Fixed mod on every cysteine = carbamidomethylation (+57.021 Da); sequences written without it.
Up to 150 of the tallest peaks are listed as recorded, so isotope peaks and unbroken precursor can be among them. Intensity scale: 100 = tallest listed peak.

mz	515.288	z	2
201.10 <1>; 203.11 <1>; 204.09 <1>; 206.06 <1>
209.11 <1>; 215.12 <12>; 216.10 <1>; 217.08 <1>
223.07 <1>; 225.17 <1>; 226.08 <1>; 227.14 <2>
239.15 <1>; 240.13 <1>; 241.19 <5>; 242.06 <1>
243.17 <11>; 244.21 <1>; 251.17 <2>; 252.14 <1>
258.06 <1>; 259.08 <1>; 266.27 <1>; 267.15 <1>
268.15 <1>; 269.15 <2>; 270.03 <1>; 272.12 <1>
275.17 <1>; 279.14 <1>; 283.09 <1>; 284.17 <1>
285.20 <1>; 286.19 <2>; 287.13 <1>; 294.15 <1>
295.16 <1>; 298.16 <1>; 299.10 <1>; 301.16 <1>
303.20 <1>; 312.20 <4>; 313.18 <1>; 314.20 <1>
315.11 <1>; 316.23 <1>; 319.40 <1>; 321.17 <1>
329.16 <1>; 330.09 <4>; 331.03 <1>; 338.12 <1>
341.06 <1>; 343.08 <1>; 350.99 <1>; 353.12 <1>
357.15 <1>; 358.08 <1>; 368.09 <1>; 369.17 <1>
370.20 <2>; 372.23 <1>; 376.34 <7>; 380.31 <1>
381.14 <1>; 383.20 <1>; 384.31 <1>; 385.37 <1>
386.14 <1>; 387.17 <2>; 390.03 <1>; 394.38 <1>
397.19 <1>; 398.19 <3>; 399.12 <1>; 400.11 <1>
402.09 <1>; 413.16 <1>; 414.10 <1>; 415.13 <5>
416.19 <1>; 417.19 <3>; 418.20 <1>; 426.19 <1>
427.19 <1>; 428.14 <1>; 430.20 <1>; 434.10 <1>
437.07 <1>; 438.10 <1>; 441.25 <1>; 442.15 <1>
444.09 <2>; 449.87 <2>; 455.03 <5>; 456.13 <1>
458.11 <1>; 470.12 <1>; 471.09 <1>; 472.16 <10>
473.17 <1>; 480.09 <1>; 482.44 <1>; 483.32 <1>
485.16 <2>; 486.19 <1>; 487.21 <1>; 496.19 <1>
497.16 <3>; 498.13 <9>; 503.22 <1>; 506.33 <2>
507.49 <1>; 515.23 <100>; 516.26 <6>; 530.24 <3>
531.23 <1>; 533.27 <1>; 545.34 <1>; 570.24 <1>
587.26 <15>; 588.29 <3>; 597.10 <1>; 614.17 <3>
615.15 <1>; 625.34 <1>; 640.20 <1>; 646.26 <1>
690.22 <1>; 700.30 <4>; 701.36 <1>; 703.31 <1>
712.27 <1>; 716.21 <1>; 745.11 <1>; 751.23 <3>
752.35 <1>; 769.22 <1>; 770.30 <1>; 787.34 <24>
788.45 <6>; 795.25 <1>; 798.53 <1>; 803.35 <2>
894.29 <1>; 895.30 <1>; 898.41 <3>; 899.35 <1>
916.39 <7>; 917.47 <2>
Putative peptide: IESIGLNQR, 0.99
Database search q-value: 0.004; Protein match: Proline-responsive transcriptional activator PutR (putR, P94393); Species: Bacillus subtilis; Observed mass: 1028.561 Da; Residues the ladder does not order: Q8-R9
What each peak is:
a2	215.12
b2	243.17
y2	303.20
b3-H2O	312.20
b3	330.09
y3	417.19
y3 isotope	418.20
parent-H2O++	506.33
y4	530.24
y4 isotope	531.23
y5	587.26
y5 isotope	588.29
y6	700.30
y6 isotope	701.36
y7	787.34
y7 isotope	788.45
y8-H2O	898.41
y8-H2O isotope	899.35
y8	916.39
y8 isotope	917.47

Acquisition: The sample originates from Bacillus subtilis subsp. subtilis NCIB 3610 = ATCC 6051 = DSM 10. The sample: strain: NCIB 3610; material: pellicle biofilm cells; time: 32 h. Digestion was done with trypsin. Acquired with HCD fragmentation. Low-resolution MS/MS; allow 0.5 m/z on fragment masses.